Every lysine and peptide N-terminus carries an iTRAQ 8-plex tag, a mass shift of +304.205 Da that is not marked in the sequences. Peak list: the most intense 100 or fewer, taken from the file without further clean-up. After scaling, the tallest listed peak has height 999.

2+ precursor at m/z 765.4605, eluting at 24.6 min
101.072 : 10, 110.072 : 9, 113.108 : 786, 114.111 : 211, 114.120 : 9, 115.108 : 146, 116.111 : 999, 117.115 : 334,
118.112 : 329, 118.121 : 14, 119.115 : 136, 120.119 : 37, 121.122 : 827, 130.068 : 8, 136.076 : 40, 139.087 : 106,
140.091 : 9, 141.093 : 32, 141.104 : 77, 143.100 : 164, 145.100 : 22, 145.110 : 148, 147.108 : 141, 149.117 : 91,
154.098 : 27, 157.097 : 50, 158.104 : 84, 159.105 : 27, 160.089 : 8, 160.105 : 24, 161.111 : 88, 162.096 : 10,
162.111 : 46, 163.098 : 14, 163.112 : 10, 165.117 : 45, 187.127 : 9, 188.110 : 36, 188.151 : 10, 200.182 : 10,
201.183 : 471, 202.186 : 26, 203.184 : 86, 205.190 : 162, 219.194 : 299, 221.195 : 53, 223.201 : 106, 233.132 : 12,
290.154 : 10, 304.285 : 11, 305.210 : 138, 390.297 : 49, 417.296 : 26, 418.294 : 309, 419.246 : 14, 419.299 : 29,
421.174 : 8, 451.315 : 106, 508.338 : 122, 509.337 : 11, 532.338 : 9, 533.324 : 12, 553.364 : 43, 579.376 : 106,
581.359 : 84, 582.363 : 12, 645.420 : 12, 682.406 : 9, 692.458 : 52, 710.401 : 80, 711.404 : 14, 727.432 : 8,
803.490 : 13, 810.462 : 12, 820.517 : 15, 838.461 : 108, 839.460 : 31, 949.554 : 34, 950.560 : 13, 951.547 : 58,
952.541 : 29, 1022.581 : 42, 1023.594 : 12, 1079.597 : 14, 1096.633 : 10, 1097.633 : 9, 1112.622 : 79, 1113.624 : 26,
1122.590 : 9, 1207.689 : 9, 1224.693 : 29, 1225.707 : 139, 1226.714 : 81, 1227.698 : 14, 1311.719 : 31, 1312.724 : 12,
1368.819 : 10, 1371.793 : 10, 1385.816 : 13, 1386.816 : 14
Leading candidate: LYEQLAGK, very high
Elemental formula: C56[13C]14H116N16[15N]2O19
Error: -0.7 ppm
Explained intensity: 64%
Bonds covered: 7 of 7
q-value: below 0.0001
Species: Acanthochromis polyacanthus
Observed mass: 1528.906 Da
Order not shown by the fragments: none
Annotation: 101.072 is Imm-Q | 113.108 is reporter ion | 114.111 is reporter ion | 114.120 is reporter ion | 115.108 is reporter ion | 116.111 is reporter ion | 117.115 is reporter ion | 118.112 is reporter ion | 118.121 is reporter ion | 119.115 is reporter ion | 120.119 is reporter ion | 121.122 is reporter ion | 136.076 is Imm-Y | 305.210 is cleaved tag | 390.297 is a1 | 418.294 is b1 | 419.299 is b1 isotope | 421.174 is int YEQ | 451.315 is y1 | 508.338 is y2 | 509.337 is y2 isotope | 553.364 is a2 | 579.376 is y3 | 581.359 is b2 | 582.363 is b2 isotope | 682.406 is a3 | 692.458 is y4 | 710.401 is b3 | 711.404 is b3 isotope | 803.490 is y5-NH3 | 810.462 is a4 | 820.517 is y5 | 838.461 is b4 | 839.460 is b4 isotope | 949.554 is y6 | 950.560 is y6 isotope | 951.547 is b5 | 1022.581 is b6 | 1079.597 is b7 | 1112.622 is y7 | 1113.624 is y7 isotope

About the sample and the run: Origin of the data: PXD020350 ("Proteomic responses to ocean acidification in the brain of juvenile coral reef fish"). Sample from Acanthochromis polyacanthus. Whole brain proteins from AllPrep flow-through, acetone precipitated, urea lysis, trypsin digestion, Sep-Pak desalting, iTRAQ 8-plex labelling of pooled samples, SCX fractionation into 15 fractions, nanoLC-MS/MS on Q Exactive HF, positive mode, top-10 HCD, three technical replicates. Experimental condition: material: whole brain; time: juvenile, 5 weeks old; extract: protein, tryptic peptides, SCX fractionated; mixed channels: control and elevated CO2 (short-term, long-term, inter-generational) for sensitive and tolerant parental phenotypes. Protease for the digest: trypsin. The instrument in this experiment was Q Exactive HF.